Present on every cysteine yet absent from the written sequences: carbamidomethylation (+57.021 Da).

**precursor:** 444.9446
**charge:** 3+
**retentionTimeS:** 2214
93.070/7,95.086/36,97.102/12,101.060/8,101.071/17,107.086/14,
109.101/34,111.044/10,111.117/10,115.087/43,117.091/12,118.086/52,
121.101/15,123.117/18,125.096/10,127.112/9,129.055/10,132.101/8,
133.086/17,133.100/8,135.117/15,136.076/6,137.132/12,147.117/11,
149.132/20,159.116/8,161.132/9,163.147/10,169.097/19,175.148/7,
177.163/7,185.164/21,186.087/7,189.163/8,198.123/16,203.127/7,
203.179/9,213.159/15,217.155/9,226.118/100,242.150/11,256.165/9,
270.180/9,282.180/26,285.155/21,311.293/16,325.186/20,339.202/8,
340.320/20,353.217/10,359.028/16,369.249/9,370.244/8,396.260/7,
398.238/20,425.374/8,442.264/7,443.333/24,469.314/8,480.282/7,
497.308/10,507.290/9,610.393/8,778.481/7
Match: VLQGVLPALPQVV, 0.99
Precursor mass error: -4.3 ppm
Matched intensity: 20%
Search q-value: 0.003
Observed mass: 1331.812 Da
Specificity: one end was not made by the enzyme
Fragment matches: 118.086 (y1) | 217.155 (y2) | 442.264 (y4) | 213.159 (b2) | 398.238 (b4) | 497.308 (b5) | 610.393 (b6) | 778.481 (b8) | 480.282 (b5-NH3) | 185.164 (a2) | 370.244 (a4) | 469.314 (a5) | 101.071 (immonium Q)

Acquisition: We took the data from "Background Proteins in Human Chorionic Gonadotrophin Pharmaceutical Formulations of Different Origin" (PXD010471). This one is from Homo sapiens. Formulations dissolved in 50 mM TEAB, reduced with DTT, alkylated with iodoacetamide, trypsin-digested overnight; LC-MS/MS on a Q Exactive. Digestion: trypsin. Fragmentation: HCD; instrument: Q Exactive.